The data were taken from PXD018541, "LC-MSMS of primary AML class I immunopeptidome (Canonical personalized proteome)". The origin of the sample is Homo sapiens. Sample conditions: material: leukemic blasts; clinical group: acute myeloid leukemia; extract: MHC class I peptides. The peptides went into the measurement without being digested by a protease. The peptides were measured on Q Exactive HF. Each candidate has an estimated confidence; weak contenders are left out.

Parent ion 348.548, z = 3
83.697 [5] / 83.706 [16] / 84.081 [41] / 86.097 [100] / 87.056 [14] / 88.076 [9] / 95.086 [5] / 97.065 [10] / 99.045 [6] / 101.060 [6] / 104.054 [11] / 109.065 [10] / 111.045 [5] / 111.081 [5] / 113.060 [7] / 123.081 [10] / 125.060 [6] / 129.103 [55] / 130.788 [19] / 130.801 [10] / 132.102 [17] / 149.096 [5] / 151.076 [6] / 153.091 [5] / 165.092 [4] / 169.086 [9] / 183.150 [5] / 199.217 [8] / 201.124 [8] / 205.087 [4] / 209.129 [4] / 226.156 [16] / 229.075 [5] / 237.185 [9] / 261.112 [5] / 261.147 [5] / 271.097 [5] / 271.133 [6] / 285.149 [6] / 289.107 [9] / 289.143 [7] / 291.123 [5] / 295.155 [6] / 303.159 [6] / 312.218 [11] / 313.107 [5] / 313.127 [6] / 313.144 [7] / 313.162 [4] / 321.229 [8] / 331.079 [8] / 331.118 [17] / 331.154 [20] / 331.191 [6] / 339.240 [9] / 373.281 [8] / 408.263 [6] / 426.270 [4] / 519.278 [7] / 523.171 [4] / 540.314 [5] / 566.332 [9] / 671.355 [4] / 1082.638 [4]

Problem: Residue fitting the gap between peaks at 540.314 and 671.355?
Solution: They sit 131.041 apart, and that matches methionine (M) (residue mass 131.040).

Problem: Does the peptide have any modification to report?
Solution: No, none to report.

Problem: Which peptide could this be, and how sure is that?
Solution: KPLSNMKIL (high, 99%)

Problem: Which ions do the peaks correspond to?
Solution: imm. K-NH3 84.081, imm. L/I 86.097, imm. N 87.056, imm. M 104.054, y1 132.102, b2-NH3 209.129, b2 226.156, b3-H2O 321.229, b3 339.240, y3 373.281, b4-H2O 408.263, b4 426.270, b5 540.314, b6 671.355

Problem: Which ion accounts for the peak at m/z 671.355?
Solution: What appears at m/z 671.355 is b6, namely the first 6 residues (KPLSNM), charge 1+.